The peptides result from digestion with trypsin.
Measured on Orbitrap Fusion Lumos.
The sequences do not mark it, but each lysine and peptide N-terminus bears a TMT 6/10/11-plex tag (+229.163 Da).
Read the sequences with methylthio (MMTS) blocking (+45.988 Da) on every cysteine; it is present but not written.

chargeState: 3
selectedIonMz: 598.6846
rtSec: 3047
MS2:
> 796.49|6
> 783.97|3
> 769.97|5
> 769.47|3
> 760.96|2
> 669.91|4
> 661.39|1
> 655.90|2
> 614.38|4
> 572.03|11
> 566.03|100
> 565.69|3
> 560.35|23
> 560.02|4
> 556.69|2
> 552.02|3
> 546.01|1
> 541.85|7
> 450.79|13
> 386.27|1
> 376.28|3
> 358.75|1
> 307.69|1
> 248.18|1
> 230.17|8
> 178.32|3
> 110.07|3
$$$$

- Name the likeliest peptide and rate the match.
  RIDIS[+79.9663]PSALRK
Posterior probability: 98%

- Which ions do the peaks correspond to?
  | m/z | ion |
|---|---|
| 230.17 | whole tag |
| 307.69 | b3²⁺ |
| 358.75 | y4²⁺ |
| 376.28 | y1 |
| 386.27 | b1 |
| 450.79 | y6²⁺ |
| 541.85 | y8-H3PO4²⁺ |
| 566.03 | precursor-H3PO4³⁺ |
| 614.38 | b3 |
| 655.90 | y10-H3PO4²⁺ |
| 796.49 | b5-H3PO4 |